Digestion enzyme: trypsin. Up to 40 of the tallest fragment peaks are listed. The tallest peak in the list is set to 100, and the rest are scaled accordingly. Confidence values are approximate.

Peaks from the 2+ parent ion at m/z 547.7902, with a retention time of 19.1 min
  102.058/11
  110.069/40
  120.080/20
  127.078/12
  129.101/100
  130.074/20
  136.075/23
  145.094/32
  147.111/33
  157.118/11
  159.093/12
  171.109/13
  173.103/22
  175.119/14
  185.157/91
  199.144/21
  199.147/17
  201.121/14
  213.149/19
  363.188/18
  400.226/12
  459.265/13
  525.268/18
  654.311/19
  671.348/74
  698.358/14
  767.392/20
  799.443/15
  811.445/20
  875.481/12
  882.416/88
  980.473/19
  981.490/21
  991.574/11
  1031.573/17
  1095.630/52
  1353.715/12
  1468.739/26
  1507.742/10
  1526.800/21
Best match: LVDLETNYK - firm
Elemental formula: C49H79N11O17
Theoretical neutral mass: 1093.5655 Da
Precursor neutral mass: 1093.566 Da
Fragment ions: 129.101 [y1-18], 136.075 [imm. Y], 147.111 [y1], 525.268 [y4], 654.311 [y5], 767.392 [y6], 882.416 [y7], 981.490 [y8]